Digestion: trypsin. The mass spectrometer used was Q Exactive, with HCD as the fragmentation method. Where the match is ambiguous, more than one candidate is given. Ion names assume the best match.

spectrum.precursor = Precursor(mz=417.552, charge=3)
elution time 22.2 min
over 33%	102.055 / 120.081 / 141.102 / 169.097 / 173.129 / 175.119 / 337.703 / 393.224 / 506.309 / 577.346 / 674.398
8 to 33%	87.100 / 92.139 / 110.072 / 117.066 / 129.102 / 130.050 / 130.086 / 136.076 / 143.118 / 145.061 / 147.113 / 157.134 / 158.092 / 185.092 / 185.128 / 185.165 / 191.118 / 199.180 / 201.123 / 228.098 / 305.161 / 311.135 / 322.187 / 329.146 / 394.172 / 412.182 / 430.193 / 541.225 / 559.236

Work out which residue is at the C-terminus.
R, that is, arginine.

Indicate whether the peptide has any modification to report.
None.

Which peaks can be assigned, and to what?
immonium E: 102.055
a2: 117.066
immonium F: 120.081
PA-CO internal: 141.102
b2: 145.061
AI-CO internal: 157.134
y1-NH3: 158.092
PA internal: 169.097
y1: 175.119
AI internal: 185.128
b3-H2O: 228.098
y2-NH3: 305.161
y2: 322.187
b4-H2O: 329.146
y6++: 337.703
y3: 393.224
b5-H2O: 430.193
y4: 506.309
b6-H2O: 559.236
y5: 577.346
y6: 674.398

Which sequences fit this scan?
SGTTTEPAIAFR, 0.99

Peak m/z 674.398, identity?
m/z 674.398: y6, the last 6 residues (PAIAFR), charge 1+.

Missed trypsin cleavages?
Missed sites: 0.

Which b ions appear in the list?
b2.